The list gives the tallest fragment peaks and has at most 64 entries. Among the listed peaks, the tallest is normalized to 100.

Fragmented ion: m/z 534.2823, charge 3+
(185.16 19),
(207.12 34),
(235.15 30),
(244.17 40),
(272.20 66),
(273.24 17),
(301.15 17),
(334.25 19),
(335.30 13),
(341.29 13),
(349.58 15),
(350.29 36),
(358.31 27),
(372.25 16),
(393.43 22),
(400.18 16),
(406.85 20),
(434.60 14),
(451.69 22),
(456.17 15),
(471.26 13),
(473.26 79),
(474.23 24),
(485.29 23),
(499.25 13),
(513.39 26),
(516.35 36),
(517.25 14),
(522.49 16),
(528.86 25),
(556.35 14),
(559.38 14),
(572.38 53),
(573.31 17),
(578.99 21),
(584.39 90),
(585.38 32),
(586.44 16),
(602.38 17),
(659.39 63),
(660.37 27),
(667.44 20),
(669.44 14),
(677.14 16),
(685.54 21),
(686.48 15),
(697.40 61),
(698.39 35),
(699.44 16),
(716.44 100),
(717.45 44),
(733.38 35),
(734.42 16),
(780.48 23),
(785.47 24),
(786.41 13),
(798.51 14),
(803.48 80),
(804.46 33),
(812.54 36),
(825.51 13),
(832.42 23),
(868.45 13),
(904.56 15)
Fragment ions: 244.17 -> y2+ | 358.31 -> y3+ | 473.26 -> y4+ | 572.38 -> y5+ | 659.39 -> y6+ | 716.44 -> y7+ | 803.48 -> y8+ | 904.56 -> y9+ | 350.29 -> b3+ | 513.39 -> b4+ | 584.39 -> b5+ | 697.40 -> b6+ | 798.51 -> b7+ | 341.29 -> y3-NH3+ | 780.48 -> b7-H2O+ | 669.44 -> a6+ | 474.23 -> y4+ isotope | 573.31 -> y5+ isotope | 585.38 -> b5+ isotope | 660.37 -> y6+ isotope | 698.39 -> b6+ isotope | 717.45 -> y7+ isotope | 804.46 -> y8+ isotope
Assignment: IVHYALTSGSVDNPK
Est. probability: 99%
Lower-ranked matches: n/a
Elemental formula: C71H113N19O23
Calculated mass: 1599.8257 Da
Backbone bonds with an ion: 11 of 14
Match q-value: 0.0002
Observed mass: 1599.825 Da
Residues whose order the peaks leave open: I1-H3, P14-K15

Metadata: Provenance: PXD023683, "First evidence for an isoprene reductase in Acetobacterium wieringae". Experimental condition: organism: enrichment culture (Acetobacterium wieringae and Comamonas sp.); material: cells; medium: H2/bicarbonate minimal medium; treatment: no isoprene; time: 10 days. For digestion, trypsin was used. The peptide ions were fragmented by HCD; the mass spectrometer was Orbitrap Fusion Lumos. Low-resolution MS/MS; allow 0.5 m/z on fragment masses.